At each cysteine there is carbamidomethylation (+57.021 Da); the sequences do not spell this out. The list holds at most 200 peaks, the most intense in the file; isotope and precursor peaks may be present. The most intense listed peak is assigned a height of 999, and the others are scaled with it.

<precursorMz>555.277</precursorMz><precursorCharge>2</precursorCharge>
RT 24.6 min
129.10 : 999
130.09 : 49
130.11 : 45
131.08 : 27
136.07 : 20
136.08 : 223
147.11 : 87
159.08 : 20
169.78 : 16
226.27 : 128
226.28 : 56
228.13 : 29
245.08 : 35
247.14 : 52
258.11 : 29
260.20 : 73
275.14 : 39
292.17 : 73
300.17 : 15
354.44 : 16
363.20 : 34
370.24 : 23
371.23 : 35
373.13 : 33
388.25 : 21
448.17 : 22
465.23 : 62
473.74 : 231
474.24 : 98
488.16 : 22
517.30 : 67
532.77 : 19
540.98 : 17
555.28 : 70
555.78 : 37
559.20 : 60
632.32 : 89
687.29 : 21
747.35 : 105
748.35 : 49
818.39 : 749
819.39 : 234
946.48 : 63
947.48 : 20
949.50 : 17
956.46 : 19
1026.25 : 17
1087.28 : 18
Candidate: YKADDEQLK (0.99)
Modifications: none; Elemental formula: C48H76N12O18; Calculated monoisotopic mass: 1108.5401 Da; Share of listed intensity explained: 86%; Bond coverage: 8 of 8; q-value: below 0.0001
Fragment ions: y1 147.11, y2 260.20, y3 388.25, y4 517.30, y5 632.32, y6 747.35, y7 818.39, y8 946.48, y8^2+ 473.74, b2 292.17, b3 363.20, y1-H2O 129.10, y1-NH3 130.09, y3-H2O 370.24, y3-NH3 371.23, y8-NH3^2+ 465.23, b2-NH3 275.14, precursor^2+ 555.28, internal-DE 245.08, internal-EQ 258.11, internal-DEQ 373.13, internal-DDEQ 488.16, imm(Y) 136.08, y1-H2O M+1 130.11, y8^2+ M+1 474.24, precursor^2+ M+1 555.78, y6 M+1 748.35, y7 M+1 819.39, y8 M+1 947.48

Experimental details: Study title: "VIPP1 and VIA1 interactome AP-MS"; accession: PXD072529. Organisms in this study: Synechocystis sp. PCC 6803 and Chlamydomonas reinhardtii. Sample details: extract: co-immunoprecipitation eluate, in-gel trypsin digest. The proteins had been digested by trypsin. MS/MS fragmentation: HCD.